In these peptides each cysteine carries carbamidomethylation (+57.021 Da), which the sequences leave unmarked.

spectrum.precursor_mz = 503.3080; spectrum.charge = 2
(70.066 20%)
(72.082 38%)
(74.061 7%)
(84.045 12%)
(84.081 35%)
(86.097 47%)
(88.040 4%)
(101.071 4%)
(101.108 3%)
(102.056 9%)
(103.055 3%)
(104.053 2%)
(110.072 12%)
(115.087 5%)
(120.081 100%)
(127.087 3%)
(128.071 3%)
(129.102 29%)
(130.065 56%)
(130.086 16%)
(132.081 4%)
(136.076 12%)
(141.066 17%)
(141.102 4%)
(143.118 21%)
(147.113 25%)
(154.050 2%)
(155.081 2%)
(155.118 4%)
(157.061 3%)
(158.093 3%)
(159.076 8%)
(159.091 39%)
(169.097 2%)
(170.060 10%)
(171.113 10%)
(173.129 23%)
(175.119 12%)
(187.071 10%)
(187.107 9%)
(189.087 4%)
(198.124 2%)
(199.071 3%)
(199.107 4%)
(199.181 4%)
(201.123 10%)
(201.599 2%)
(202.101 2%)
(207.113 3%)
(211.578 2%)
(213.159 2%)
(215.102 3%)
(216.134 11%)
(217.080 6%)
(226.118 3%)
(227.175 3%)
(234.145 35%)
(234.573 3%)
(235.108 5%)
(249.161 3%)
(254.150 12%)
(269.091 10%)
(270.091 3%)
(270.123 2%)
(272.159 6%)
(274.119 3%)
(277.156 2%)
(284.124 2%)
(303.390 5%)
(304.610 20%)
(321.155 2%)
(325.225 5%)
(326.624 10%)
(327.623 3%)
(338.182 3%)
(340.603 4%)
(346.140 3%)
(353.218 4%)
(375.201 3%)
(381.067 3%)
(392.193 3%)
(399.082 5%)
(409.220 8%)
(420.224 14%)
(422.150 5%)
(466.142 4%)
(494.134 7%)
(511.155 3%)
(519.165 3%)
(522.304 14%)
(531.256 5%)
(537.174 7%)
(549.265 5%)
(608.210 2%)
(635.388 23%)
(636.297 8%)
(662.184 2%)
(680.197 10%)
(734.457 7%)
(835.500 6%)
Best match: GLTVLIAYR, probability 0.99
Molecular formula: C47H80N12O12
Source protein: Farnesyl pyrophosphate synthase (FDPS, A0ABI7WY04)
Organism: Felis catus
Measured neutral mass: 1004.601 Da
Residues whose order the peaks leave open: G1-L2
Interpreted peaks: 72.082: imm V; 74.061: imm T; 86.097: imm L/I; 136.076: imm Y; 143.118: a2; 158.093: y1-17; 171.113: b2; 175.119: y1; 254.150: b3-18; 272.159: b3; 321.155: y2-17; 338.182: y2; 353.218: b4-18; 392.193: y3-17; 409.220: y3; 522.304: y4; 635.388: y5; 734.457: y6; 835.500: y7

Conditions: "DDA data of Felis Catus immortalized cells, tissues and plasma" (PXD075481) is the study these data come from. Sample source (organism): Felis catus. Experimental condition: material: brain tissue; health: healthy. Proteins were subjected to digestion with trypsin. Acquired on Q Exactive HF with HCD.